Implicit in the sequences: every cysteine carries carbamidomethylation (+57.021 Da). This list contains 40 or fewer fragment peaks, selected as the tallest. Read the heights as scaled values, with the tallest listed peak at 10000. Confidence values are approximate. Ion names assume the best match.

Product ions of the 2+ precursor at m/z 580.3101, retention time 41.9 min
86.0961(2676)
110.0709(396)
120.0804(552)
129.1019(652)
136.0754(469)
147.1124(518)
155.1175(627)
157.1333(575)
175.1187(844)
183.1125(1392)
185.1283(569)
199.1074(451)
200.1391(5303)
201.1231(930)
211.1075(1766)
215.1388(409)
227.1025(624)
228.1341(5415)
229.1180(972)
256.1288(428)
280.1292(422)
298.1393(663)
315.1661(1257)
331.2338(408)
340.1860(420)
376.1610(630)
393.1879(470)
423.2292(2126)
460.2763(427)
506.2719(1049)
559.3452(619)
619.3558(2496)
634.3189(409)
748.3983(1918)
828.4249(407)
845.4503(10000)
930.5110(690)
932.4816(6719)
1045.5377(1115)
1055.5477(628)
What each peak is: y1 +R 175.1187, y2 +W[+31.9898] 393.1879, y3 +L 506.2719, y4 +L 619.3558, y5 +E 748.3983, y6 +P 845.4503, y6++ 423.2292, y7 +S 932.4816, b2 +NL 228.1341, b3 +S 315.1661, y2-NH3 376.1610, y6-NH3 828.4249, b2-NH3 211.1075, b3-NH3 298.1393, a2 200.1391, internal LS-H2O 183.1125, internal PE-CO 199.1074, internal LS 201.1231, internal PE 227.1025, internal PEL 340.1860, immonium L/I 86.0961
Hits:
1. NLSPELLW[+31.9898]R, 0.90
Modifications: dioxidation on W8
Monoisotopic mass: 1158.6033 Da
Share of listed intensity explained: 81%
Order not shown by the fragments: N1-L2

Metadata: The biological source of the sample is Prevotella intermedia ATCC 25611 = DSM 20706. The sample: strain: ATCC 25611; medium: brain-heart infusion and tryptic soy broth with hemin, vitamin K and cysteine; time: 24 h growth. Protease for the digest: trypsin. Instrument used: Orbitrap Fusion Lumos.